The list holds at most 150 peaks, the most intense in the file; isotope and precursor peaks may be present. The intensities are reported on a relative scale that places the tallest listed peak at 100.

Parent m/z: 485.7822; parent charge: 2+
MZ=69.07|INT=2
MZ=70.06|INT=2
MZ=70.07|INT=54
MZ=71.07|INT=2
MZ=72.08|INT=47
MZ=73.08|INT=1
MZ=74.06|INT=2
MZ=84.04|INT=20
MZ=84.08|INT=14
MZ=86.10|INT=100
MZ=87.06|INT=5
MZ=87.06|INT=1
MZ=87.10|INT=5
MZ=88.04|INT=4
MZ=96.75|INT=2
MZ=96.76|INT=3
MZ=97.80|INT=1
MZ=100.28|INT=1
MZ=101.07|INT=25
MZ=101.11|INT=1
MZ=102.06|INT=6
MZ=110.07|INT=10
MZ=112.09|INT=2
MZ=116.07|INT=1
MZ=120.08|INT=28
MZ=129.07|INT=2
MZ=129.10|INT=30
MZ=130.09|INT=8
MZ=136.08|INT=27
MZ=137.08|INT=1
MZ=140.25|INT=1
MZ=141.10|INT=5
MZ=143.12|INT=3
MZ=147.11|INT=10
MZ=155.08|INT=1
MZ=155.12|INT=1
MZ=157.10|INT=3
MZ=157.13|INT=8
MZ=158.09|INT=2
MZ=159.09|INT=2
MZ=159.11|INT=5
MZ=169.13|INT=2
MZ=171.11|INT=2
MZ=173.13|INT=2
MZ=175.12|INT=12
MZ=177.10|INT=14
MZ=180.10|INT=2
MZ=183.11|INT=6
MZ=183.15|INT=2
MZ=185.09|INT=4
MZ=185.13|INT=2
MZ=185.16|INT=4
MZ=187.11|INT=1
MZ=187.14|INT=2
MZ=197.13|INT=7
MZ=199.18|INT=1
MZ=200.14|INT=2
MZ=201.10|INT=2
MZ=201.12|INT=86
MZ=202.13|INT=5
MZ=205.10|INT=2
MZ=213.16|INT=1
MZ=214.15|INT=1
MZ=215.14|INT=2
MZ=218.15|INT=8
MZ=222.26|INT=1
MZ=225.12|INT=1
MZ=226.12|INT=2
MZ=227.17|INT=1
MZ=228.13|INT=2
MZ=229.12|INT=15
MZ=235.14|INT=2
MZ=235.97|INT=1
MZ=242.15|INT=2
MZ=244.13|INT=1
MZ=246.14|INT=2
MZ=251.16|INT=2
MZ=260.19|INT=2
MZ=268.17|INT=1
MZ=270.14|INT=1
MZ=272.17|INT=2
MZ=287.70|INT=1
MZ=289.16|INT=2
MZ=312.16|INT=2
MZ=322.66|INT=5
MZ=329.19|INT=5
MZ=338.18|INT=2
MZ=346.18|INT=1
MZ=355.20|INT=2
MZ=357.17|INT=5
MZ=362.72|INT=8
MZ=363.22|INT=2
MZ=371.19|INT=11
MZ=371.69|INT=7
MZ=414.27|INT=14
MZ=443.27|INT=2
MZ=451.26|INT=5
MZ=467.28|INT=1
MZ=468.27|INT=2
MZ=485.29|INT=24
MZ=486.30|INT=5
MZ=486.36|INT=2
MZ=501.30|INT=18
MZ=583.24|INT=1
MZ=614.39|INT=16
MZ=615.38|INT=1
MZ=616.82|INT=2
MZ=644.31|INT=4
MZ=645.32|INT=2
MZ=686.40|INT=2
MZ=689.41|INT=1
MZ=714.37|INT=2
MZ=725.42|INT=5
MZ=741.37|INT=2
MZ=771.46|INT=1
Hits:
1. DLQISPVAK (99%)
PTMs: none; Calculated mass: 969.5495 Da; Mass error: +0.4 ppm; Explained intensity: 65%; From protein: Branched-chain-amino-acid aminotransferase (TRIADDRAFT_61621, B3SBH7); Residues: 55-63
Ions assigned: 70.07 imm P; 71.07 imm P M+1; 72.08 imm V; 73.08 imm V M+1; 84.04 imm Q-NH3; 84.08 imm K-NH3; 86.10 imm L/I; 87.10 imm L/I M+1; 88.04 a1; 101.07 imm Q; 101.11 imm K; 129.10 y1-H2O; 130.09 y1-NH3; 143.12 int. VA-CO; 147.11 y1; 157.10 int. SP-CO; 169.13 int. PV-CO; 171.11 int. VA; 185.09 int. SP; 197.13 int. PV; 200.14 y2-H2O; 201.12 a2; 202.13 a2 M+1; 218.15 y2; 229.12 b2; 242.15 y5-H2O++; 251.16 y5++; 268.17 int. PVA; 355.20 int. SPVA; 357.17 b3; 362.72 y7-H2O++; 363.22 y7-H2O++ M+1; 414.27 y4; 501.30 y5; 614.39 y6; 725.42 y7-NH3

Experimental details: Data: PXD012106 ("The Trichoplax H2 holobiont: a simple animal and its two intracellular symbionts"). The specimen is from Trichoplax sp. H2. Recorded for this sample: material: whole animals. For digestion, trypsin was used. Fragmentation was carried out by HCD, with Q Exactive as the instrument.